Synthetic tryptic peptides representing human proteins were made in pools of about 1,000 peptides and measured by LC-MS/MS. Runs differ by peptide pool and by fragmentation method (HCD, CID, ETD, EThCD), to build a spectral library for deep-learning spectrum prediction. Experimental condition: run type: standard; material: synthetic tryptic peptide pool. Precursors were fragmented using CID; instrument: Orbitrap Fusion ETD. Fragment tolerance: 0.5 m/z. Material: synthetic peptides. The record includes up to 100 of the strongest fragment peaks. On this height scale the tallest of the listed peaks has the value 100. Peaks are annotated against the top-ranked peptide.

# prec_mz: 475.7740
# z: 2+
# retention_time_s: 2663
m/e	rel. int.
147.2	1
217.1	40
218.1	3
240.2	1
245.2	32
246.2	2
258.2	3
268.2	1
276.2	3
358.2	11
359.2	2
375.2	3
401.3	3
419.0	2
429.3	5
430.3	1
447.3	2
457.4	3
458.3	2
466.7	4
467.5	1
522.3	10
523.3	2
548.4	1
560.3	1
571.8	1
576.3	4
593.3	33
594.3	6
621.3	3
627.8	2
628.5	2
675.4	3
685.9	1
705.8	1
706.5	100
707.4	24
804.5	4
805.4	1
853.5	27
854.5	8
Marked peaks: 147.2 = y(1) | 217.1 = a(2) | 245.2 = b(2) | 258.2 = y(2)-H2O | 276.2 = y(2) | 358.2 = b(3) | 359.2 = b(3) isotope | 375.2 = y(3) | 401.3 = a(4) | 429.3 = b(4) | 430.3 = b(4) isotope | 466.7 = p-H2O++ | 522.3 = y(4) | 523.3 = y(4) isotope | 593.3 = y(5) | 594.3 = y(5) isotope | 675.4 = b(6) | 706.5 = y(6) | 707.4 = y(6) isotope | 804.5 = b(7) | 805.4 = b(7) isotope | 853.5 = y(7) | 854.5 = y(7) isotope
ID: PFLAFVEK
Confidence in the match: almost certain, 99%
Modifications: none; Calculated mass: 949.5273 Da; Measured neutral mass: 949.533 Da; Specificity: one end was not made by the enzyme